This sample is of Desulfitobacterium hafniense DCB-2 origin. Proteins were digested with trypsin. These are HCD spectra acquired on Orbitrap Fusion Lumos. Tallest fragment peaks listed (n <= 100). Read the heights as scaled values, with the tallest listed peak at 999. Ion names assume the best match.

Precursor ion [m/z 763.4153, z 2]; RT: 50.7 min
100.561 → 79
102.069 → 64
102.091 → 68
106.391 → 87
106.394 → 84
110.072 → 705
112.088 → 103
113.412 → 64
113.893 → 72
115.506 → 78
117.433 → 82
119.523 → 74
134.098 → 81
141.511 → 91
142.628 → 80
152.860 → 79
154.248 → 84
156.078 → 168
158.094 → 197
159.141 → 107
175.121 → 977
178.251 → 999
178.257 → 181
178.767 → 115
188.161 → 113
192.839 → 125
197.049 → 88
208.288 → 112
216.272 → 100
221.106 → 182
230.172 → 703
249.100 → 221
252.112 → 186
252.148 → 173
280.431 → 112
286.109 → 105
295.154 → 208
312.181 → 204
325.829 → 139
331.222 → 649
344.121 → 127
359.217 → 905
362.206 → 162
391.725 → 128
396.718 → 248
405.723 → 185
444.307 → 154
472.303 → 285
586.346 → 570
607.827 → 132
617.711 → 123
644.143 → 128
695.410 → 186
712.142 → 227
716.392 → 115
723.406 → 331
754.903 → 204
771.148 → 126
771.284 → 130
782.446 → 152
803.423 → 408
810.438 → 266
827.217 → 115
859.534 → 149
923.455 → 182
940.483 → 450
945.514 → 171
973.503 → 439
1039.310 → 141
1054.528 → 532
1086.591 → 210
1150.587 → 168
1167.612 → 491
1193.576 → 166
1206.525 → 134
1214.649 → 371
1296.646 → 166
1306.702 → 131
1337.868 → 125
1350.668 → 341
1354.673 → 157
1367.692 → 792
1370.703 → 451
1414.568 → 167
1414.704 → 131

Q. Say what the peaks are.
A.
175.121 y1
312.181 y2
716.392 y5
803.423 y6
940.483 y7
1054.528 y8
1167.612 y9
359.217 b1
472.303 b2
586.346 b3
723.406 b4
810.438 b5
405.723 b5(2+)
973.503 b6
1086.591 b7
1214.649 b8
607.827 b8(2+)
158.094 y1-NH3
295.154 y2-NH3
923.455 y7-NH3
1150.587 y9-NH3
396.718 b5-H2O(2+)
331.222 a1
444.307 a2
695.410 a4
782.446 a5
945.514 a6
754.903 parent-NH3(2+)
252.112 int. NH
110.072 Imm-H
112.088 Imm-R-NH3
230.172 cleaved tag

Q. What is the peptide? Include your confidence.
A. [TMT6plex]-EINHSYLQHR (0.99)

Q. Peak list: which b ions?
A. b1, b2, b3, b4, b5, b6, b7 and b8.

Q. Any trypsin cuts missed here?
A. It has none.